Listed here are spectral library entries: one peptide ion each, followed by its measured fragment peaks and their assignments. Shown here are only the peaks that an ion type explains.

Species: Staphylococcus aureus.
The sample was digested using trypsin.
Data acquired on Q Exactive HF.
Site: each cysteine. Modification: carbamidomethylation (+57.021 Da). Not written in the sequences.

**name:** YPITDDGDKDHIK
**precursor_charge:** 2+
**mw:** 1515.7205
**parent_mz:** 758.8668
Mass height Ion
110.072 206 Imm-H
129.103 589 y1-H2O
130.086 172 y1-NH3
136.076 999 Imm-Y
147.113 350 y1
233.129 799 a2
260.197 131 y2
261.124 889 b2
301.151 199 internal-GDK
312.193 163 internal-PIT
374.208 131 b3
397.256 382 y3
512.284 142 y4
572.268 158 y10^2
640.378 258 y5
677.336 285 y12^2
812.427 281 y7
927.453 249 y8
1042.480 234 y9
1125.518 136 y10-H2O
1143.528 646 y10
1256.613 244 y11
END
ID confidence: 99%

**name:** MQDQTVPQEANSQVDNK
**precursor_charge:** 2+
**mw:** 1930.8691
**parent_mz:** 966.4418
Mass height Ion
147.113 50 y1
201.123 48 internal-TV
226.119 148 internal-PQ
243.080 85 b2-NH3
244.093 270 internal-QD
260.106 337 b2
261.156 139 y2
327.130 367 internal-DQT-H2O
345.140 120 internal-DQT
355.162 174 internal-PQE
358.106 51 b3-NH3
372.151 106 internal-QDQ
375.133 247 b3
376.183 113 y3
426.198 311 internal-PQEA
475.251 79 y4
503.192 68 b4
540.244 101 internal-PQEAN
586.230 147 b5-H2O
603.310 62 y5
604.241 78 b5
685.298 77 b6-H2O
690.342 165 y6
804.385 137 y7
875.422 141 y8
1004.465 98 y9
1211.566 81 y11-H2O
1212.553 194 y11-NH3
1229.576 999 y11
1328.646 61 y12
END
ID confidence: 99%